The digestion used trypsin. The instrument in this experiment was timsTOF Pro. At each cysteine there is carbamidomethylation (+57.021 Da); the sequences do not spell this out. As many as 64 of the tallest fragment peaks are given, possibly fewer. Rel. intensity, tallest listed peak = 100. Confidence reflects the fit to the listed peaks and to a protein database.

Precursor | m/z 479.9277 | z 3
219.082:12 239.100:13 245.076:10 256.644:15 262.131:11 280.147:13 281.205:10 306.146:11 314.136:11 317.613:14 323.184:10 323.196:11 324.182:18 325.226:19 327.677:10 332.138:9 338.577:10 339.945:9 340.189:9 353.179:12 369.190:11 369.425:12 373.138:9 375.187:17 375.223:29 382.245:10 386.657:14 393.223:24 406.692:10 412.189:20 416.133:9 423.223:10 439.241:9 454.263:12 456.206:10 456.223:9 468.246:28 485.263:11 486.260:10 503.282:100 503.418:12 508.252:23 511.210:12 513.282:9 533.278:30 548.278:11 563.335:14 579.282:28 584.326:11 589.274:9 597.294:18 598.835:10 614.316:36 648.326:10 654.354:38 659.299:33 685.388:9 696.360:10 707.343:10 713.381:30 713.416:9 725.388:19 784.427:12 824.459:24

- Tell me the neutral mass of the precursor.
  That works out to 1436.761 Da: (m/z − 1.00728) × 3.

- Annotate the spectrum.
  375.22	y3
256.64	y4++
654.35	y6
327.68	y6++
725.39	y7
824.46	y8
486.26	b4
614.32	b5
713.38	b6
784.43	b7
340.19	b3-NH3
468.25	b4-H2O
597.29	b5-NH3
696.36	b6-NH3
685.39	a6
393.22	int. AAHL

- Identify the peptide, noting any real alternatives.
  1) KLDEQVAAAHLDK - 99%

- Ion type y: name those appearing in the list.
  y3, y4, y6, y7 and y8.